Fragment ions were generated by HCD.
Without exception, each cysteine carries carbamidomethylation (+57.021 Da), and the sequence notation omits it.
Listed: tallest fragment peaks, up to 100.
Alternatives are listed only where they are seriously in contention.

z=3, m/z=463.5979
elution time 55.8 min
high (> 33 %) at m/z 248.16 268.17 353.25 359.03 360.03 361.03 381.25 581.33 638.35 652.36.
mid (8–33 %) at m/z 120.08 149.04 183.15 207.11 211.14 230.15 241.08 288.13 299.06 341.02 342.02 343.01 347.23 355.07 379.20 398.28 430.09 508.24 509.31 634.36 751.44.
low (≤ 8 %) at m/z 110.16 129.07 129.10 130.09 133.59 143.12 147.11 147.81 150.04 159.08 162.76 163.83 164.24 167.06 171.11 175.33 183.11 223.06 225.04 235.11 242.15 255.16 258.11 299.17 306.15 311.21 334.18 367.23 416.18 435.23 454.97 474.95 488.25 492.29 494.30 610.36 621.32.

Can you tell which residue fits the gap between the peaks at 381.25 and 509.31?
The gap comes to 128.06. The residue that fits is glutamine (Q), residue mass 128.06.

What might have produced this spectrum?
PLGLQEVASFVTK
How sure: very high, 99%

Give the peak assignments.
  120.08 imm. F
  129.10 y1-H2O
  130.09 y1-NH3
  143.12 LG-CO internal
  147.11 y1
  159.08 AS internal
  171.11 LG internal
  183.15 a2
  207.11 SF-CO internal
  211.14 b2
  230.15 y2-H2O
  235.11 SF internal
  242.15 LQ internal
  248.16 y2
  258.11 QE internal
  268.17 b3
  288.13 ASF-H2O internal
  306.15 ASF internal
  334.18 SFV internal
  347.23 y3
  353.25 a4
  381.25 b4
  435.23 SFVT internal
  492.29 b5-NH3
  494.30 y4
  509.31 b5
  581.33 y5
  621.32 b6-NH3
  634.36 y6-H2O
  638.35 b6
  652.36 y6
  751.44 y7

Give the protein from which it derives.
Thiamine-triphosphatase (THTPA, Q9BU02), residues 112 to 124.

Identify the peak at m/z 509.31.
Ion: b5. m/z: 509.31. Corresponds to the first 5 residues (PLGLQ), charge 1+.